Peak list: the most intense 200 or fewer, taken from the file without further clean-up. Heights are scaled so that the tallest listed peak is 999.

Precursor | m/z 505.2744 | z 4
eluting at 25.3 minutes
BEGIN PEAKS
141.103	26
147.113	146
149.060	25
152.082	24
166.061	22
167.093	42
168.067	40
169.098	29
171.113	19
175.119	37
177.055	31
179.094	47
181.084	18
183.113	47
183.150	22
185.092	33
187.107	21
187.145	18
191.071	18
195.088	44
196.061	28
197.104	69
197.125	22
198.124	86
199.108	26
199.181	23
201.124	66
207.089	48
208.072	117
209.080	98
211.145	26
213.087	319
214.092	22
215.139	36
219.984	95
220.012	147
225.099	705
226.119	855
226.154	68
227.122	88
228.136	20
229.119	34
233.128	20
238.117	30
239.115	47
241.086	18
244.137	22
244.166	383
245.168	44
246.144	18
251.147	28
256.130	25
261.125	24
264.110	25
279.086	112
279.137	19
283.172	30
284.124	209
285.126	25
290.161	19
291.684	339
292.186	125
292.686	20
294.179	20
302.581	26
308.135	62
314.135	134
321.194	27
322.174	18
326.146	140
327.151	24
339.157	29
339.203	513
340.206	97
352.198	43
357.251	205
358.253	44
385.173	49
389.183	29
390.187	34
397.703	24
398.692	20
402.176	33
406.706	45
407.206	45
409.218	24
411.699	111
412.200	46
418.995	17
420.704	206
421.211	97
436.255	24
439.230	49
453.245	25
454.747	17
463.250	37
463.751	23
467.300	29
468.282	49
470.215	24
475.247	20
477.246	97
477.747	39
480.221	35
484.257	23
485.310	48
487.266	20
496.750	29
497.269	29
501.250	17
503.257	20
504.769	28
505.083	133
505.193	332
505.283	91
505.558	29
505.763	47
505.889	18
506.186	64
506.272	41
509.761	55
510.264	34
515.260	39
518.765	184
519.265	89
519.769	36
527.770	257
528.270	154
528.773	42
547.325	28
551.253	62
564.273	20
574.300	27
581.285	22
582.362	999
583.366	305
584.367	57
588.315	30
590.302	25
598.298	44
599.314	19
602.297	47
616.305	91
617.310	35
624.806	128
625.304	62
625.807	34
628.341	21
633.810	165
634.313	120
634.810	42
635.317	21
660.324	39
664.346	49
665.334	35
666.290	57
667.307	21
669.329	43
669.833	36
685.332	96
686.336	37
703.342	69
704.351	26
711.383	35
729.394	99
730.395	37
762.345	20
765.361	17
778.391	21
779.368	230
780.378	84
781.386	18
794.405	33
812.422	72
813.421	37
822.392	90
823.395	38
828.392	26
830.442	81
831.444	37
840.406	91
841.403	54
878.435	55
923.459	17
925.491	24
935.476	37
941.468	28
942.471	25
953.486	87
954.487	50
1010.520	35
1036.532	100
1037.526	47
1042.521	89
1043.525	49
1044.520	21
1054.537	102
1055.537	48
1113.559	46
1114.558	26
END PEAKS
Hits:
1) SHTLYTHITPDAVPQLPK - 99%
Modified residues: none
Molecular formula: C92H144N24O27
Calculated monoisotopic mass: 2017.0633 Da
Precursor error: +2.6 ppm
Cleavages seen: 15 of 17
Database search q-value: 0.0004
From protein: Exported protein 2 (PF3D7_1471100, Q8IKC8)
Protein positions: 182-199
Order taken from the database: S1-H2, P10-D11
Marked peaks:
mz,ion
147.11,y1
171.11,internal AV
183.15,internal LP-CO
185.09,internal PD-CO
187.15,internal TL-CO
197.10,a2
198.12,internal PQ-CO
199.11,internal TP
207.09,b2-H2O
211.15,internal LP
213.09,internal PD
214.09,internal PD isotope
215.14,internal TL
225.10,b2
226.12,internal PQ
226.15,y2-H2O
227.12,internal PQ isotope
239.12,internal HT
244.17,y2
245.17,y2 isotope
283.17,y5-NH3 2+
284.12,internal PDA
285.13,internal PDA isotope
291.68,y5 2+
292.19,y5 2+ isotope
292.69,y5 2+ 2nd isotope
308.14,b3-H2O
314.14,internal TPD
326.15,b3
327.15,b3 isotope
339.20,internal PQL
340.21,internal PQL isotope
352.20,internal HTL
357.25,y3
358.25,y3 isotope
385.17,internal TPDA
402.18,internal YTH
411.70,b7-H2O 2+
412.20,b7-H2O 2+ isotope
420.70,b7 2+
436.26,internal PQLP
439.23,b4
453.25,internal THIT
467.30,y4-H2O
468.28,y4-NH3
477.25,b8 2+
477.75,b8 2+ isotope
485.31,y4
515.26,internal HTLY
518.77,b9-H2O 2+
519.27,b9-H2O 2+ isotope
519.77,b9-H2O 2+ 2nd isotope
527.77,b9 2+
528.27,b9 2+ isotope
528.77,b9 2+ 2nd isotope
574.30,a5
582.36,y5
583.37,y5 isotope
584.37,y5 2nd isotope
602.30,b5
624.81,b11-H2O 2+
625.30,b11-H2O 2+ isotope
625.81,b11-H2O 2+ 2nd isotope
633.81,b11 2+
634.31,b11 2+ isotope
634.81,b11 2+ 2nd isotope
635.32,b11 2+ 3rd isotope
660.32,b12-H2O 2+
669.33,b12 2+
669.83,b12 2+ isotope
685.33,b6-H2O
686.34,b6-H2O isotope
703.34,b6
704.35,b6 isotope
822.39,b7-H2O
823.40,b7-H2O isotope
840.41,b7
841.40,b7 isotope
925.49,a8
935.48,b8-H2O
953.49,b8
954.49,b8 isotope
1036.53,b9-H2O
1037.53,b9-H2O isotope
1054.54,b9
1055.54,b9 isotope

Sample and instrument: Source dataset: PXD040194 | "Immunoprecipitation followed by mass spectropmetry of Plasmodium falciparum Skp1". Source species: Plasmodium falciparum 3D7. Enzyme used for proteolysis: trypsin. Instrument = Q Exactive HF; fragmentation = HCD.